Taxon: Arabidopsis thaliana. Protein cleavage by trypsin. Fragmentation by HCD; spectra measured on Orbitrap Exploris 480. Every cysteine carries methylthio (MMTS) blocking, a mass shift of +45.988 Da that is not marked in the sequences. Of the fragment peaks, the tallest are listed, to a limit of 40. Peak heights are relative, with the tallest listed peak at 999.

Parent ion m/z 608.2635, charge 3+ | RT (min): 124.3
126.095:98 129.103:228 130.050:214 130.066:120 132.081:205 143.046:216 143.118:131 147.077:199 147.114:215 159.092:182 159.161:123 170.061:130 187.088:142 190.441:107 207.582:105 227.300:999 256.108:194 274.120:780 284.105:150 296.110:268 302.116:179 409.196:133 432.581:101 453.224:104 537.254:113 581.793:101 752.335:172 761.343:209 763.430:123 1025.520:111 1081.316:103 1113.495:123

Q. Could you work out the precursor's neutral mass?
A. 1821.769 Da, found by subtracting 1.00728 from the m/z and multiplying the difference by 3.

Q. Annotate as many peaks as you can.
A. y1 (147.11) | y2 (296.11) | y3 (409.20) | y4 (537.25) | y6 (763.43) | y8 (1025.52) | y9²⁺ (581.79) | y12²⁺ (761.34) | b2 (302.12) | y1-H2O (129.10) | y12-H2O²⁺ (752.34) | b2-H2O (284.11) | a2 (274.12) | imm. W (159.09)

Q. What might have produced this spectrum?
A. DWEDDHDFLLQLCK, near certain, 99%

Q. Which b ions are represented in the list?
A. b2.

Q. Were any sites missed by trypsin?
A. Count: 0.

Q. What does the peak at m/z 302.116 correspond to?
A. m/z 302.116 is b2: the first 2 residues (DW), charge 1+.